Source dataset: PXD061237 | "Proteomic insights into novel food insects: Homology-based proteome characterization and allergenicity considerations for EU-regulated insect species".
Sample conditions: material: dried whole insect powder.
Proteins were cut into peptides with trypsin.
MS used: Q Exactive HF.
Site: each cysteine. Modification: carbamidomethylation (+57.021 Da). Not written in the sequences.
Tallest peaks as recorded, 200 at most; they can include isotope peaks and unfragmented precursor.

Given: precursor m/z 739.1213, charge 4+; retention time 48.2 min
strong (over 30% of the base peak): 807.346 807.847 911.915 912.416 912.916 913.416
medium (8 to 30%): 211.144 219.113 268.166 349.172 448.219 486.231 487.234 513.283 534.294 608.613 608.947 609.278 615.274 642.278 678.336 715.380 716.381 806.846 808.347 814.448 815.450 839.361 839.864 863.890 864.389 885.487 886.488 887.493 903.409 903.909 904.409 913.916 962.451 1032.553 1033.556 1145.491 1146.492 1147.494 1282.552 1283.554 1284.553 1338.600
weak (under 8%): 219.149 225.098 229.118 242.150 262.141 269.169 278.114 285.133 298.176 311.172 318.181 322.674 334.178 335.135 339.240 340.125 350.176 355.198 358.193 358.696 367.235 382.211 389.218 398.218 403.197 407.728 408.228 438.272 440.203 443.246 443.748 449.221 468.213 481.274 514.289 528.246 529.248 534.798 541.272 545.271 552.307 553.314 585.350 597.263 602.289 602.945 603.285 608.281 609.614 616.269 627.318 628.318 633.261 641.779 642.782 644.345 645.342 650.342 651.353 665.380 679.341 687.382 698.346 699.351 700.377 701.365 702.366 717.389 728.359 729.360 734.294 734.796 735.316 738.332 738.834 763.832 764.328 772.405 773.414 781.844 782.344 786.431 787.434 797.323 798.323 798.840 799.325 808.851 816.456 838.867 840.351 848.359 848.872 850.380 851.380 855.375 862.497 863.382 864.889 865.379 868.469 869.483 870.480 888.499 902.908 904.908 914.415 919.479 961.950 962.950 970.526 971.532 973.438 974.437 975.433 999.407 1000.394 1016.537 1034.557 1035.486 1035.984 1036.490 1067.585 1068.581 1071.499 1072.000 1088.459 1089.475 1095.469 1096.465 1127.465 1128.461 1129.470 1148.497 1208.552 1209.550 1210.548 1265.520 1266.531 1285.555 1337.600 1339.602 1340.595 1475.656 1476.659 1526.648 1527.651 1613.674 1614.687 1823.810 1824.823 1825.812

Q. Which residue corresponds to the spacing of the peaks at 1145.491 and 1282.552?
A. Between the peaks lies a gap of 137.061, matching histidine (H), for which the residue mass is 137.059.

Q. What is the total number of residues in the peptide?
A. Peptide length = 27 residues.

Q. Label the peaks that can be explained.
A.
m/z 242.150: int. AVA
m/z 262.141: y2
m/z 268.166: int. PVA
m/z 269.169: int. PVA+i
m/z 298.176: int. PIS
m/z 311.172: int. NPV
m/z 318.181: int. VAF
m/z 334.178: b3
m/z 335.135: int. GYN
m/z 340.125: int. HSD
m/z 349.172: y3
m/z 350.176: y3+i
m/z 355.198: int. PISG
m/z 367.235: int. PVAV
m/z 382.211: int. NPVA
m/z 389.218: int. AVAF
m/z 438.272: int. PVAVA
m/z 448.219: b4
m/z 449.221: b4+i
m/z 486.231: y4
m/z 487.234: y4+i
m/z 528.246: b5-17
m/z 545.271: b5
m/z 597.263: y5-18
m/z 608.281: y16^3
m/z 615.274: y5
m/z 627.318: b6-17
m/z 628.318: b6-17+i
m/z 633.261: y11-17^2
m/z 641.779: y11^2
m/z 642.278: y11^2+i
m/z 642.782: y11^2+2i
m/z 644.345: b6
m/z 645.342: b6+i
m/z 678.336: int. PISGWH
m/z 679.341: int. PISGWH+i
m/z 687.382: a7
m/z 698.346: b7-17
m/z 699.351: b7-17+i
m/z 715.380: b7
m/z 716.381: b7+i
m/z 717.389: b7+2i
m/z 728.359: y6
m/z 729.360: y6+i
m/z 806.846: y14^2
m/z 807.346: y14^2+i
m/z 807.847: y14^2+2i
m/z 808.347: y14^2+3i
m/z 814.448: b8
m/z 815.450: b8+i
m/z 816.456: b8+2i
m/z 863.382: y15^2
m/z 863.890: y15^2+i
m/z 864.389: y15^2+2i
m/z 864.889: y15^2+3i
m/z 885.487: b9
m/z 886.488: b9+i
m/z 887.493: b9+2i
m/z 888.499: b9+3i
m/z 902.908: y16-18^2
m/z 903.409: y16-17^2
m/z 903.909: y16-17^2+i
m/z 904.409: y16-17^2+2i
m/z 904.908: y16-17^2+3i
m/z 911.915: y16^2
m/z 973.438: y8
m/z 974.437: y8+i
m/z 975.433: y8+2i
m/z 1032.553: b10
m/z 1033.556: b10+i
m/z 1034.557: b10+2i
m/z 1128.461: y10-17
m/z 1129.470: y10-17+i
m/z 1145.491: y10
m/z 1146.492: y10+i
m/z 1147.494: y10+2i
m/z 1148.497: y10+3i
m/z 1265.520: y11-17
m/z 1266.531: y11-17+i
m/z 1282.552: y11
m/z 1283.554: y11+i
m/z 1284.553: y11+2i
m/z 1285.555: y11+3i

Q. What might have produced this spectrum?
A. IGYNPVAVAFVPISGWHGDNMLEHSDK (high)

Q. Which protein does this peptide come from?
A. Elongation factor 1-alpha (EF1alpha, E0D8P8, Locusta migratoria), residues 181 to 207 (shared; other genes: 1).

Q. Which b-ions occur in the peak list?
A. b3, b4, b5, b6, b7, b8, b9 and b10.

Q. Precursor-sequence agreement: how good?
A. Calc. m/z 739.1130, error +11.2 ppm.

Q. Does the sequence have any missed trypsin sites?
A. No site was missed.